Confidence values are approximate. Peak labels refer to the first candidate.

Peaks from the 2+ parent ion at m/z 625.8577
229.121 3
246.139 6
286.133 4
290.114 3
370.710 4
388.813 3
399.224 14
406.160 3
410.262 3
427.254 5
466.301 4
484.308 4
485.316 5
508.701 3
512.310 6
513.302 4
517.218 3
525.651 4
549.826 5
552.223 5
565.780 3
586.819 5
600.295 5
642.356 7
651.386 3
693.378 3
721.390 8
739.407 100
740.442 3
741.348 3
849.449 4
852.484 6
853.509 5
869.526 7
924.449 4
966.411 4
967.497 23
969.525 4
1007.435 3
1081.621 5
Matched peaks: 739.407: y6, 399.224: b4, 721.390: y6-H2O, 642.356: y5, 512.310: b5, 852.484: y7, 849.449: b8-NH3
Rank 1: GLLDIPEQPLR (uncertain)

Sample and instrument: Sample origin: Caulobacter vibrioides NA1000. Periplasmic/OM extraction with Zwittergent, FASP digestion with trypsin or trypsin/Glu-C, nanoElute C18 column, timsTOF Pro PASEF, Mascot search. enzyme=trypsin. MS instrument: timsTOF Pro.